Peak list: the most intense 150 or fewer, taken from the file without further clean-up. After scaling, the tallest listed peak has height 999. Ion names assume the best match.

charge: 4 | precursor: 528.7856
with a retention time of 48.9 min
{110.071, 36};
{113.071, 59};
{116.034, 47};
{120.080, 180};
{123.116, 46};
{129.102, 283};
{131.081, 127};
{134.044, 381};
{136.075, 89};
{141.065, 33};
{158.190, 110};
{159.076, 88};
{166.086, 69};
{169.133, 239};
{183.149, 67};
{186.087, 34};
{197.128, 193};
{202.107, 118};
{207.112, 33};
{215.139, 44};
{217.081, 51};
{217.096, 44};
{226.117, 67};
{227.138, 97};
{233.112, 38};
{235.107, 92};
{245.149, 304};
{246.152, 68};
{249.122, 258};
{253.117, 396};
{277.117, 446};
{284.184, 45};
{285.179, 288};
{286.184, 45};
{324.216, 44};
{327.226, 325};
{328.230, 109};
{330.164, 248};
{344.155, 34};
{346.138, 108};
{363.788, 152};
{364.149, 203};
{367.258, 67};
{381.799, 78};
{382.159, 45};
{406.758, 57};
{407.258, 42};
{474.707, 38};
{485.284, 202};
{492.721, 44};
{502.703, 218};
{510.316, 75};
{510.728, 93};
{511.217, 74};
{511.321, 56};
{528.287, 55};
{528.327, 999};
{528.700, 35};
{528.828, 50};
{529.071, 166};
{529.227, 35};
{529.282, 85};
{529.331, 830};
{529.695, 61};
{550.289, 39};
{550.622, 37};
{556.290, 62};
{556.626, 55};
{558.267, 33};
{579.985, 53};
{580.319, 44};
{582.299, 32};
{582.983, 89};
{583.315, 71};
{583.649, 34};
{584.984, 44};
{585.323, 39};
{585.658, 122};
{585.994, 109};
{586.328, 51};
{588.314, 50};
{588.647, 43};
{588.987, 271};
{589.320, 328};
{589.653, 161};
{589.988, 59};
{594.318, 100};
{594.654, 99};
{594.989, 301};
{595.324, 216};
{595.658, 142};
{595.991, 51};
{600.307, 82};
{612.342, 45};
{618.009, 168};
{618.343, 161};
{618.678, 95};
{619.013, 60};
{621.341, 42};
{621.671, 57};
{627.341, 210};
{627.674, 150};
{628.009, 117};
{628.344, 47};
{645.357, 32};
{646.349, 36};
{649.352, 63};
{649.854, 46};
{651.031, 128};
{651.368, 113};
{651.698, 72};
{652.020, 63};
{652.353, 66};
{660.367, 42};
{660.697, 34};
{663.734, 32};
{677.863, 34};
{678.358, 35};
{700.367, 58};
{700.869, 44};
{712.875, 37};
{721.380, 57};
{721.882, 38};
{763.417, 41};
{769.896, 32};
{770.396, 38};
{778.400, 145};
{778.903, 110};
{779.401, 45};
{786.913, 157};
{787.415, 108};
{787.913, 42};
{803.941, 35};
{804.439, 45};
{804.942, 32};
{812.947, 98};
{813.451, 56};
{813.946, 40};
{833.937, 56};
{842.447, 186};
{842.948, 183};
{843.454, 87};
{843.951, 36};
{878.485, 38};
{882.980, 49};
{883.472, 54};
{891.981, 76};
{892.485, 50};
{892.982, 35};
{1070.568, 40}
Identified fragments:
m/z 134.044: y1
m/z 233.112: y2
m/z 330.164: y3
m/z 700.367: y12++
m/z 652.020: y17+++
m/z 159.076: b2
m/z 344.155: b4
m/z 600.307: b6
m/z 649.352: b11++
m/z 677.863: b12++
m/z 721.380: b13++
m/z 778.400: b14++
m/z 842.447: b15++
m/z 891.981: b16++
m/z 594.989: b16+++
m/z 627.341: b17+++
m/z 660.367: b18+++
m/z 116.034: y1-H2O
m/z 141.065: b2-H2O
m/z 582.299: b6-H2O
m/z 833.937: b15-NH3++
m/z 882.980: b16-H2O++
m/z 131.081: a2
m/z 595.324: b16+++ isotope
m/z 595.658: b16+++ 2nd isotope
m/z 595.991: b16+++ 3rd isotope
m/z 627.674: b17+++ isotope
m/z 628.009: b17+++ 2nd isotope
m/z 628.344: b17+++ 3rd isotope
m/z 649.854: b11++ isotope
m/z 652.353: y17+++ isotope
m/z 660.697: b18+++ isotope
m/z 678.358: b12++ isotope
m/z 700.869: y12++ isotope
m/z 721.882: b13++ isotope
m/z 778.903: b14++ isotope
m/z 779.401: b14++ 2nd isotope
m/z 842.948: b15++ isotope
m/z 843.454: b15++ 2nd isotope
m/z 843.951: b15++ 3rd isotope
m/z 892.485: b16++ isotope
m/z 892.982: b16++ 2nd isotope
Proposed peptide: GTGQKQIWRIEGSNKVPVD
Chance of being right: 0.99
Calculated monoisotopic mass: 2111.1124 Da; Intensity explained: 25%; Source protein: Gelsolin (GSN, P06396); Residues: 443-461; Residues the ladder does not order: G1-T2, G3-Q4, K5-Q6, W8-E11

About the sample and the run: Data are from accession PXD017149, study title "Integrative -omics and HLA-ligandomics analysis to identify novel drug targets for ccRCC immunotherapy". Sample from Homo sapiens. Sample conditions: material: tumor tissue; clinical group: clear cell renal cell carcinoma; extract: HLA class II peptides (Tü39 and L243 immunoprecipitation). No protease was added before measurement. The spectra come from LTQ Orbitrap, and fragmentation was by HCD.